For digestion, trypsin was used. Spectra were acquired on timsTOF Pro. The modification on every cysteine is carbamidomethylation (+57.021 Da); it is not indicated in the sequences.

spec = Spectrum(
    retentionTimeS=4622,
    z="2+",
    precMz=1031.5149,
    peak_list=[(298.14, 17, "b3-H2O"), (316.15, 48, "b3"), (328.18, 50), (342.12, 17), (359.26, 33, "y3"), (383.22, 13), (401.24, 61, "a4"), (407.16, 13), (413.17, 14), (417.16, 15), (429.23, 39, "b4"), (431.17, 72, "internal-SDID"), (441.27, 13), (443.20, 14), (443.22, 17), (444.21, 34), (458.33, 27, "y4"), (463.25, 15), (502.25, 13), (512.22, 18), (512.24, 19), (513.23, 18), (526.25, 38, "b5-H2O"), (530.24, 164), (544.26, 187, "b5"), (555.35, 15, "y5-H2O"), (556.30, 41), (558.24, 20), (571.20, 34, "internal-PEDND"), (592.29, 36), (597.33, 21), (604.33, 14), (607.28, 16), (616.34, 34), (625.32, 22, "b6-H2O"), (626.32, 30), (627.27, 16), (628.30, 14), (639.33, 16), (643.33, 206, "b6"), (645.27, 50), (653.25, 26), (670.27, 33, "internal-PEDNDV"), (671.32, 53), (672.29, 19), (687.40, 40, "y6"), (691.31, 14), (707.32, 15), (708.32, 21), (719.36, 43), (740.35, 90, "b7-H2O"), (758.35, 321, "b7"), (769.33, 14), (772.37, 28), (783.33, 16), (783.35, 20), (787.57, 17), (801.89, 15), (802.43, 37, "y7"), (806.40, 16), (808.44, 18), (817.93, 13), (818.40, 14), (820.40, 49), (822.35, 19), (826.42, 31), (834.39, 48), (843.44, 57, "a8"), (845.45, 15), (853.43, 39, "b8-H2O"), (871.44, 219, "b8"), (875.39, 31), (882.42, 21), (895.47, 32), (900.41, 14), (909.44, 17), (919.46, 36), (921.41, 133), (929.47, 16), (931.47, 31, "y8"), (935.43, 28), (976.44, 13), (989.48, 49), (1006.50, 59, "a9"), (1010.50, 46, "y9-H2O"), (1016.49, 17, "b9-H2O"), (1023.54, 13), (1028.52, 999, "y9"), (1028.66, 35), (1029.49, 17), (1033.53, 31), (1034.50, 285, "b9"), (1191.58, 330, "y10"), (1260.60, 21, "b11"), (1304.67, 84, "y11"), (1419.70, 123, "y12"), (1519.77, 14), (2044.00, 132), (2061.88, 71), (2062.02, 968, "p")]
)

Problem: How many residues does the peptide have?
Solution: 18 residues in total.

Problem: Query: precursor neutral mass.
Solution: 2061.015 Da, which is the difference m/z − 1.00728 multiplied by 2.

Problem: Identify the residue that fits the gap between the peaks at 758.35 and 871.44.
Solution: A difference of 113.09 is observed; it matches leucine or isoleucine (L/I), residue mass 113.08.

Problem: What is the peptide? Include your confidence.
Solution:
1) ISDIDVDLYPEDNDVIVK (very strong)

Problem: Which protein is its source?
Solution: Phosvitin (A0A8K9UXD9, Oncorhynchus mykiss), residues 1453 to 1470 (not unique: other genes encoding it, 17).

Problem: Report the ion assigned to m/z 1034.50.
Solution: The ion observed at m/z 1034.50 is b9. It represents the first 9 residues (ISDIDVDLY), charge 1+.